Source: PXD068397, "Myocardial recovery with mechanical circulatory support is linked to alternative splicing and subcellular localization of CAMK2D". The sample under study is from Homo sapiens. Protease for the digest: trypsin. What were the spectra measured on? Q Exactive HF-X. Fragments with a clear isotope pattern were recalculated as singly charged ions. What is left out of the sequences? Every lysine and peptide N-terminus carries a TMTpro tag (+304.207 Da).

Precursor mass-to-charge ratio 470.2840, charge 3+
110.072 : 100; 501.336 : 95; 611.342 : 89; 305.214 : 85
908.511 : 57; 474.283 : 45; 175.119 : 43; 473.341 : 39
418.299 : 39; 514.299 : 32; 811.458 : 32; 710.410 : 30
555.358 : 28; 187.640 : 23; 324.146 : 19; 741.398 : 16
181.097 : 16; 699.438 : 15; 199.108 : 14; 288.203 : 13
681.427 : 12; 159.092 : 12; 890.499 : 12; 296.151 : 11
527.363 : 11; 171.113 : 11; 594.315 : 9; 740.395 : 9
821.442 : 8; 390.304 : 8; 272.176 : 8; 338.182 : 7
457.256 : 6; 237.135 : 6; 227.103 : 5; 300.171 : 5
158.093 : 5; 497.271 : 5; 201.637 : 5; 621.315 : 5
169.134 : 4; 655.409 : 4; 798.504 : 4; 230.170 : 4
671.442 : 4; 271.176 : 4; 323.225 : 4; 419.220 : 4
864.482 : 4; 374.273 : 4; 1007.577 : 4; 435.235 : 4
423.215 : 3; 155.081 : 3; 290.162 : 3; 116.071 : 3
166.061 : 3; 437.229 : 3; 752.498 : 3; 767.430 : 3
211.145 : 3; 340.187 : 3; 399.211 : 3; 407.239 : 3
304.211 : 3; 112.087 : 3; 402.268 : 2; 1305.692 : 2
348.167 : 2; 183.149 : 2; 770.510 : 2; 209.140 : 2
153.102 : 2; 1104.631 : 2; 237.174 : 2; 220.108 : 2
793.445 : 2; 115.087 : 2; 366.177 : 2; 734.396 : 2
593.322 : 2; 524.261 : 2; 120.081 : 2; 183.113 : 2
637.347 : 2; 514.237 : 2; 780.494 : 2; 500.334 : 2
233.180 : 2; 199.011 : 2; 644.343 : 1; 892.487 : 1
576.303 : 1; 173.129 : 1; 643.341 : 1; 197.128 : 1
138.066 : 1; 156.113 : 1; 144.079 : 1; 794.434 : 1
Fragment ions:
mz,ion
175.119,y1
288.203,y2
474.283,y3
611.342,y4
710.410,y5
811.458,y6
908.511,y7
1007.577,y8
402.268,b1
501.336,b2
699.438,b4
798.504,b5
158.093,y1-NH3
271.176,y2-NH3
457.256,y3-NH3
594.315,y4-NH3
793.445,y6-H2O
794.434,y6-NH3
890.499,y7-H2O
681.427,b4-H2O
780.494,b5-H2O
374.273,a1
473.341,a2
671.442,a4
770.510,a5
169.134,int. VP-CO
171.113,int. PT-CO
181.097,int. PT-H2O
197.128,int. VP
199.108,int. PT
209.140,int. VH-CO
237.135,int. VH
272.176,int. WL-CO
296.151,int. HW-CO
300.171,int. WL
324.146,int. HW
338.182,int. TVH
423.215,int. VHW
435.235,int. PTVH
437.229,int. HWL
524.261,int. TVHW
621.315,int. PTVHW
734.396,int. PTVHWL
110.072,imm(H)
112.087,imm(R-NH3)
159.092,imm(W)
305.214,tag ion
Ranked matches: {"PVPTVHWLR": "confident"}
Modified residues: only the fixed ones
Elemental formula: C61[13C]7H106N16[15N]2O14
Calculated mass: 1407.8311 Da
Mass error: -0.7 ppm
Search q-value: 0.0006
Taxon: Homo sapiens
Observed mass: 1407.830 Da